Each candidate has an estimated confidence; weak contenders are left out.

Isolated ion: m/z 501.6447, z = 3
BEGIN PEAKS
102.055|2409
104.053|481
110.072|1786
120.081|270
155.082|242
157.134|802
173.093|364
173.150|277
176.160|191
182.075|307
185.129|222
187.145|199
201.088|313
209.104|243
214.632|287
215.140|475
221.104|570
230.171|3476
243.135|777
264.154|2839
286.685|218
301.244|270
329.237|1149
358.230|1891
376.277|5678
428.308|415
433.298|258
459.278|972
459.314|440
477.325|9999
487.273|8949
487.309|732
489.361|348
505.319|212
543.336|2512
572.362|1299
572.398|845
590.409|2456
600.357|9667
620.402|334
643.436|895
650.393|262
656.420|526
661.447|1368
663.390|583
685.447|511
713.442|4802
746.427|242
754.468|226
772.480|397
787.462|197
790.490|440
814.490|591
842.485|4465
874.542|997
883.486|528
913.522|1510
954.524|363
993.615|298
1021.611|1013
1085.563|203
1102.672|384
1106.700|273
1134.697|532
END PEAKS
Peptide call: [+229.1629]-QELLEALTK[+229.1629] - 0.99
Modifications: a TMT 6/10/11-plex tag on the N-terminus and a TMT 6/10/11-plex tag on K9 | Molecular formula: C62[13C]8H121N13[15N]2O20 | Calculated mass: 1501.9121 Da | Bonds covered: 8 of 8 | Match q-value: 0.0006 | Protein: X-ray repair cross-complementing protein 6 (XRCC6, P12956) | Residues: 597-605 | Organism: Homo sapiens | Measured neutral mass: 1501.912 Da
Assignments: 102.055 = E immonium | 157.134 = int(AL-CO) | 173.093 = int(EA-CO) | 185.129 = int(AL) | 187.145 = int(LT-CO) | 201.088 = int(EA) | 215.140 = int(LT) | 230.171 = tag ion | 243.135 = int(EL) | 358.230 = b1 | 376.277 = y1 | 459.278 = a2 | 459.314 = y2-H2O | 477.325 = y2 | 487.273 = b2 | 572.362 = a3 | 572.398 = y3-H2O | 590.409 = y3 | 600.357 = b3 | 643.436 = y4-H2O | 661.447 = y4 | 685.447 = a4 | 713.442 = b4 | 772.480 = y5-H2O | 790.490 = y5 | 814.490 = a5 | 842.485 = b5 | 913.522 = b6

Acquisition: The sample comes from Homo sapiens. The sample: strain: iPSC line with NKX2-1 GFP and SFTPC tdTomato reporters; material: iPSC-derived alveolar epithelial type 2 cells; genotype: doxycycline-inducible KRAS G12D in AAVS1; extract: whole proteome; tmt mix: doxycycline vs vehicle. For digestion, trypsin was used. Analysis was carried out on Q Exactive HF-X. Charge deconvolution was applied to those fragments whose charge was readable.